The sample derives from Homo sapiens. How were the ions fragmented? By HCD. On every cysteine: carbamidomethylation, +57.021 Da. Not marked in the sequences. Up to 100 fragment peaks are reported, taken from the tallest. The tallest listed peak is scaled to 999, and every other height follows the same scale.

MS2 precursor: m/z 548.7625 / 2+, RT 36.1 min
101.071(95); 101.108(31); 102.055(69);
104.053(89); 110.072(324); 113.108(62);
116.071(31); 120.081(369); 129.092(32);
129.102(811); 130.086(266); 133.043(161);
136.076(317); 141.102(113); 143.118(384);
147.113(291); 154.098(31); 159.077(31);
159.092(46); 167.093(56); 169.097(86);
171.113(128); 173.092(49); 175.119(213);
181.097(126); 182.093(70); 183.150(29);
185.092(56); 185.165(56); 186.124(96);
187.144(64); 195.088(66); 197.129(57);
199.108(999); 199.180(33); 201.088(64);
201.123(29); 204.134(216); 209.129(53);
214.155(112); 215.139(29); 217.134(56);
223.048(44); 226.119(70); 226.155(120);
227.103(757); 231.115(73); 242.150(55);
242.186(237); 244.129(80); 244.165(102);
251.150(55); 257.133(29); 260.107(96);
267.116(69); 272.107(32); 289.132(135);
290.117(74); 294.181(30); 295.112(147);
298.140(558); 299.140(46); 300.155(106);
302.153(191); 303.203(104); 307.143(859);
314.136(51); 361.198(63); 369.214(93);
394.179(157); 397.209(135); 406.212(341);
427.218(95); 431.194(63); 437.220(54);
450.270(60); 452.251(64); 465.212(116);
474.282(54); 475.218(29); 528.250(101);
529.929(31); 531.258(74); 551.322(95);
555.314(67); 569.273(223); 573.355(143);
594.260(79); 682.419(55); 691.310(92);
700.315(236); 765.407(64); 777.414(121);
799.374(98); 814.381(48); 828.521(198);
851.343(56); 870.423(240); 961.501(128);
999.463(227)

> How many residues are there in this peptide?
It has 9 residues.

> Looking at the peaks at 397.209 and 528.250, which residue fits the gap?
The spacing of 131.041 matches methionine (M), whose residue mass is 131.040.

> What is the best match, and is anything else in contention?
* PEAVMYVCK - 99%

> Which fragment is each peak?
| m/z | ion |
|---|---|
| 199.108 | a2 |
| 307.143 | y2 |
| 129.102 | y1-H2O |
| 227.103 | b2 |
| 298.140 | b3 |
| 143.118 | internal AV-CO |
| 406.212 | y3 |
| 136.076 | Imm-Y |
| 147.113 | y1 |
| 130.086 | y1-NH3 |
| 870.423 | y7 |
| 700.315 | y5 |
| 999.463 | y8 |
| 569.273 | y4 |
| 302.153 | internal AVM |
| 133.043 | Imm-C(cam) |
| 394.179 | internal VMY |
| 295.112 | internal MY |
| 397.209 | b4 |
| 289.132 | y2-H2O |
| 171.113 | internal AV |
| 300.155 | internal EAV |
| 528.250 | b5 |
| 260.107 | internal VC |
| 369.214 | a4 |
| 691.310 | b6 |
| 104.053 | Imm-M |
| 290.117 | y2-NH3 |
| 231.115 | internal VM |
| 102.055 | Imm-E |
| 267.116 | internal MY-CO |
| 201.088 | internal EA |
| 431.194 | internal EAVM |
| 173.092 | internal EA-CO |
| 101.108 | Imm-K |

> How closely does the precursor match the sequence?
The error is +1.1 ppm, given a calculated m/z of 548.7619.

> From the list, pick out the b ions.
b2, b3, b4, b5 and b6.

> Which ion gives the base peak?
It is a2 at m/z 199.108: the first 2 residues (PE), charge 1+, minus CO.

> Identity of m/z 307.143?
The annotation at m/z 307.143 is y2, which stands for the last 2 residues (CK), charge 1+.